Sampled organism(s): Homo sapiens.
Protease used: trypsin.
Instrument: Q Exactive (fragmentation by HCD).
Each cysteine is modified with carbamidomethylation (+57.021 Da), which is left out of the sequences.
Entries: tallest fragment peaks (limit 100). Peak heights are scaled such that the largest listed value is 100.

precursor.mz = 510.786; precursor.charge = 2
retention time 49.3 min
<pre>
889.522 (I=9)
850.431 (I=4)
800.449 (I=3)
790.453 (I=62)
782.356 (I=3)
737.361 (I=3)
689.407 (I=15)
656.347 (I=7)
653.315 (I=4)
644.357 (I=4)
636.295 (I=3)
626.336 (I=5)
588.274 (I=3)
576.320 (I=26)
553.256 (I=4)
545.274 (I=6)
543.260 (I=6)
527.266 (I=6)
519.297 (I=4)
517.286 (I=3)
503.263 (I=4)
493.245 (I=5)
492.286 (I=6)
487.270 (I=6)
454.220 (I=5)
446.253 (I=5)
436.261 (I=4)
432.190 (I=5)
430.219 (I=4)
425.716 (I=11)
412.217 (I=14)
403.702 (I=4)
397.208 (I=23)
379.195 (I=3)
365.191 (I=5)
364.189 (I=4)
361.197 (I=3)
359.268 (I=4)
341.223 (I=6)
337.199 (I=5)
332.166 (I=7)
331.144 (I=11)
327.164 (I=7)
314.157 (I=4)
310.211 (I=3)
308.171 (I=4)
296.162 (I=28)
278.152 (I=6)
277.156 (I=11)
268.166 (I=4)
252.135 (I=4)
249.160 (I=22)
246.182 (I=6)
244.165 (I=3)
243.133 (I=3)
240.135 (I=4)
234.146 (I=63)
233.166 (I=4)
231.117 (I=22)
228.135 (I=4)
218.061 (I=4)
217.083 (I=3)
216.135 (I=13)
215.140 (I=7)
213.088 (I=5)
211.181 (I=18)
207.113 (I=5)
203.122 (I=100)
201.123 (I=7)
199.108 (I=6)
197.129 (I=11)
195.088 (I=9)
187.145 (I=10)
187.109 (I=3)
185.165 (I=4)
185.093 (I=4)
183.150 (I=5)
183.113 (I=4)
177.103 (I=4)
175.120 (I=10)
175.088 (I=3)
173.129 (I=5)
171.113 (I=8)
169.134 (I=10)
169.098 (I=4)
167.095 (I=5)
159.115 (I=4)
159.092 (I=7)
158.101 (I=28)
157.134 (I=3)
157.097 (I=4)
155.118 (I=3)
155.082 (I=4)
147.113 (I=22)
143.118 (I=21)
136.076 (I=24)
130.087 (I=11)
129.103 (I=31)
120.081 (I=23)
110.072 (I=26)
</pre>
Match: MVTLGCLVK
Estimated probability: 0.99
Modifications: only the fixed ones | Molecular formula: C44H81N11O12S2 | Explained intensity: 34% | Bond coverage: 8 of 8 | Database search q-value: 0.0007 | Order not fixed by the main ion series: none
Peak annotations:
a2	203.122
y7	790.453
y1-H2O	129.103
y5	576.320
y1	147.113
b2	231.117
y6	689.407
y1-NH3	130.087
internal LGC	331.144
y8	889.522
b3	332.166
y2	246.182
internal TLGC	432.190
y4	519.297
y3	359.268
y8-H2O++	436.261
b3-H2O	314.157